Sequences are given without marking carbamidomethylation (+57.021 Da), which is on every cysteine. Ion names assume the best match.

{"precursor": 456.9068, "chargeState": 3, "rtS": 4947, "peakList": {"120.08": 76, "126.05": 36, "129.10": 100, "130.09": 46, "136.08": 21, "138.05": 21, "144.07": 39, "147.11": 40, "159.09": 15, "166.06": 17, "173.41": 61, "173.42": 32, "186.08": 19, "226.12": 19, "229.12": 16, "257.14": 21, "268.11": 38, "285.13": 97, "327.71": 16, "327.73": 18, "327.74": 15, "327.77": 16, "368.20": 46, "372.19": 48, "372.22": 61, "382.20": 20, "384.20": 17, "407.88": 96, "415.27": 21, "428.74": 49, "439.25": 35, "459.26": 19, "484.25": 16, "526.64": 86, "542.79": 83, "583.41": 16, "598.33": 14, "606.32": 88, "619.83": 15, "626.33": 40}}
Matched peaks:
| m/z | ion |
|---|---|
| 147.11 | y1 +K |
| 372.22 | y4 +PGA |
| 459.26 | y5 +S |
| 606.32 | y6 +F |
| 372.19 | y7^2 +H |
| 428.74 | y8^2 +L |
| 542.79 | y10^2 +VE |
| 407.88 | y11^3 +H |
| 285.13 | b2 +FH |
| 384.20 | b3 +V |
| 626.33 | b5 +EL |
| 382.20 | b6^2 +H |
| 129.10 | y1-18 |
| 130.09 | y1-17 |
| 484.25 | y9-18^2 |
| 257.14 | a2 |
| 598.33 | a5 |
| 226.12 | internal-PGA |
| 229.12 | internal-VE |
| 120.08 | immonium F |
Top candidate: FHVELHFSPGAK
Probability: 99%
Modifications: none
Error: -0.0 ppm
Matched intensity: 62%
Backbone bonds with an ion: 9 of 11
Protein match: Inositol hexakisphosphate and diphosphoinositol-pentakisphosphate kinase 2 (PPIP5K2, O43314)
Measured neutral mass: 1367.699 Da

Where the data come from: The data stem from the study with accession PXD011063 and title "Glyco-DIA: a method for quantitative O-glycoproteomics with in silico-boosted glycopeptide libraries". The sample was sourced from Homo sapiens. Recorded for this sample: material: cells; extract: tryptic digest, VVA lectin enrichment (Tn glycopeptides). For digestion, trypsin was used. Note that the data were acquired on Orbitrap Fusion with HCD fragmentation.